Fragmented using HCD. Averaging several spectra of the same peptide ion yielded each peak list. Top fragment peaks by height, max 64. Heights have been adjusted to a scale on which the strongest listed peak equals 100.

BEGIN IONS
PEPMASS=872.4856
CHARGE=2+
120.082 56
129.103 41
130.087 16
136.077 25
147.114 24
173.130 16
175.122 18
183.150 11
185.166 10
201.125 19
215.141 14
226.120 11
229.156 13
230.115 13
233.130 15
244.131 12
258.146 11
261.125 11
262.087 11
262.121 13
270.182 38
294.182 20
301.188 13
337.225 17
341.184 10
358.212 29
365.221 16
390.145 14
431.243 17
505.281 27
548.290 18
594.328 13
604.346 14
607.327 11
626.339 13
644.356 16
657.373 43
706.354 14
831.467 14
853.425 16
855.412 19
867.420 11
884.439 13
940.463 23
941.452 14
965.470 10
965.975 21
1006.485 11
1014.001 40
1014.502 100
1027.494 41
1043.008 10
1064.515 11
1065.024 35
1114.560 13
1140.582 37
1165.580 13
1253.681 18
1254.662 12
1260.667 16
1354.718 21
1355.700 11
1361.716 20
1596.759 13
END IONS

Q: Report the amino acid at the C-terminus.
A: It is lysine (K).

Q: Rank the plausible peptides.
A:
1) GVILTSDQVQVVFGPGK, probability 99%

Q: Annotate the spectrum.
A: imm. F 120.082 | a2 129.103 | b3 270.182 | y4 358.212 | y5 505.281 | y1 147.114 | y13 1361.716 | y1-NH3 130.087 | y12 1260.667 | y6 604.346 | y8 831.467 | y3 301.188 | y4-NH3 341.184

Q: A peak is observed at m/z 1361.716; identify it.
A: At m/z 1361.716: y13, corresponding to the last 13 residues (TSDQVQVVFGPGK), charge 1+.

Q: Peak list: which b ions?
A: b3.